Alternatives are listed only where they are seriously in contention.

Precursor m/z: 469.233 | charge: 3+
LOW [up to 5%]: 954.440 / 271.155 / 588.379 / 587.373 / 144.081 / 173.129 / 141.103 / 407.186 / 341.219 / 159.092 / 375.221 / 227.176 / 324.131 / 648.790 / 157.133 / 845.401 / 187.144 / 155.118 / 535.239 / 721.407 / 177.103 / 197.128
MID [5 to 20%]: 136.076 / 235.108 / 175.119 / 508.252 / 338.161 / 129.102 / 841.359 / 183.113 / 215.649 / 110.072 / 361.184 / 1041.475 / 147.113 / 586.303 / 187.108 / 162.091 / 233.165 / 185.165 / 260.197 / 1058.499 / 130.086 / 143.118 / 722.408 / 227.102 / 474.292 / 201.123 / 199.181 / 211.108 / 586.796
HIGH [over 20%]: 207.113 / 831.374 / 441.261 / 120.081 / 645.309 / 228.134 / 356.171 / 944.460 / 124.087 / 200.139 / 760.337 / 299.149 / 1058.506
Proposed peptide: SFINIADHFGER
ID confidence: 99%
Mods: none; Monoisotopic mass: 1404.6786 Da; Explained intensity: 54%
Peak labels: 110.072: imm(H), 120.081: imm(F), 175.119: y_1, 200.139: int. IN-CO, 207.113: a_2, 228.134: int. IN, 235.108: b_2, 324.131: int. ADH, 341.219: int. INI, 361.184: y_3, 407.186: y_7-H2O^2, 508.252: y_4, 586.303: y_10^2, 645.309: y_5, 760.337: y_6, 831.374: y_7, 944.460: y_8, 1041.475: y_9-NH3, 1058.499: y_9

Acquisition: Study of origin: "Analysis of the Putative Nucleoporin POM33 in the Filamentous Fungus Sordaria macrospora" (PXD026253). Taxonomy: Sordaria macrospora. Conditions of this sample: material: mycelium; medium: biomalt maize medium (BMM), liquid; time: 3 days growth; extract: anti-TagRFP-T pulldown, in-gel tryptic digest. The digestion used trypsin. Note that the instrument was Q Exactive HF. Fragment m/z values are singly charged equivalents where a charge could be assigned, and as recorded otherwise.